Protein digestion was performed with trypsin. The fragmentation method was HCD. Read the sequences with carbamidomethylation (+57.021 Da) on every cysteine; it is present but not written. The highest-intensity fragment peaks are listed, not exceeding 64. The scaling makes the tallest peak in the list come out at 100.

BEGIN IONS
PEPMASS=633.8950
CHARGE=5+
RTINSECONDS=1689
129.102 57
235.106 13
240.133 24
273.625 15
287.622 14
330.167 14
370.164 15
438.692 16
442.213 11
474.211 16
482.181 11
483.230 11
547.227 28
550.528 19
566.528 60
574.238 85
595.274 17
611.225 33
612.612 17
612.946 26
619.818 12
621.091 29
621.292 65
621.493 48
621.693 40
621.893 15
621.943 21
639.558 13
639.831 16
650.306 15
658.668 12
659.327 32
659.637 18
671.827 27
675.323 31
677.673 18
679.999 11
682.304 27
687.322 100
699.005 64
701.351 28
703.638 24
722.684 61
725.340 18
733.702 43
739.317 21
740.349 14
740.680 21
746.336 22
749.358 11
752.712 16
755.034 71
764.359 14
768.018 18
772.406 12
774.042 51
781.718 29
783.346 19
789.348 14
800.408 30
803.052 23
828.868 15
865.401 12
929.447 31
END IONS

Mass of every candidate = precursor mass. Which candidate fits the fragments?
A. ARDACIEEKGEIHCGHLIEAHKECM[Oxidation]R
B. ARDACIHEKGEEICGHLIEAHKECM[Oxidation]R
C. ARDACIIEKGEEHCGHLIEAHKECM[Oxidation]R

C, i.e. ARDACIIEKGEEHCGHLIEAHKECM[Oxidation]R. Matched ions (b and y): 14 for A, 14 for B and 19 for C.

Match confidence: very high, 99%
Peak labels: 287.62 b5(2+), 370.16 y5(2+), 438.69 y6(2+), 442.21 y7-CH4SO(2+), 474.21 y7(2+), 482.18 y3, 547.23 y4-CH4SO, 574.24 b5, 595.27 y9(2+), 611.23 y4, 621.09 prec-CH4SO(5+), 621.29 prec-CH4SO(5+)+i, 621.49 prec-CH4SO(5+)+2i, 621.69 prec-CH4SO(5+)+3i, 621.94 b16(3+), 659.33 a6, 659.64 b17(3+), 675.32 y5-CH4SO, 687.32 b6, 703.64 y17(3+), 739.32 y5, 740.35 b19(3+), 740.68 b19(3+)+i, 746.34 y18(3+), 772.41 a7, 789.35 y19(3+), 800.41 b7, 828.87 y13(2+), 929.45 b8